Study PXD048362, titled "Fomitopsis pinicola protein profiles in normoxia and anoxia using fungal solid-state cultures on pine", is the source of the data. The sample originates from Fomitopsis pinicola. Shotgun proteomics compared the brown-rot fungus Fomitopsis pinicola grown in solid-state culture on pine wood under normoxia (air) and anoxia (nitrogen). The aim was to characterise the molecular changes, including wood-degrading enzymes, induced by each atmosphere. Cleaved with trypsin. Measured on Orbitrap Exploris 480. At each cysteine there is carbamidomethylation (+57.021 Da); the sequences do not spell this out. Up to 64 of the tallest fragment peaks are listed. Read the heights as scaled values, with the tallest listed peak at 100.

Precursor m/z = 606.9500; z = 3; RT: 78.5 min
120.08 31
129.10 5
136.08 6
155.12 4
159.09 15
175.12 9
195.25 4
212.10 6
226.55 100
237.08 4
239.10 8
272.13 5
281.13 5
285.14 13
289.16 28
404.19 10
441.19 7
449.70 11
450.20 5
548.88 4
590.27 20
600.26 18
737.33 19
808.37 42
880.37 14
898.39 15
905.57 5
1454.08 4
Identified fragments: 175.12 -> y1 +R, 289.16 -> y2 +N, 404.19 -> y3 +D, 590.27 -> y4 +W, 737.33 -> y5 +F, 808.37 -> y6 +A, 285.14 -> b2 +FH, 600.26 -> b4 +WE, 898.39 -> b7 +PNS, 449.70 -> b7(2+), 272.13 -> y2-NH3, 880.37 -> b7-H2O, 441.19 -> b7-NH3(2+), 212.10 -> PN internal, 120.08 -> F immonium, 159.09 -> W immonium
ID: FHWEPNSIAFWDNR [0.99]
Modifications: none
Calculated mass: 1817.8274 Da
Intensity explained: 63%
Measured neutral mass: 1817.828 Da
Stretches of unproven order: F1-H2, W3-E4, P5-S7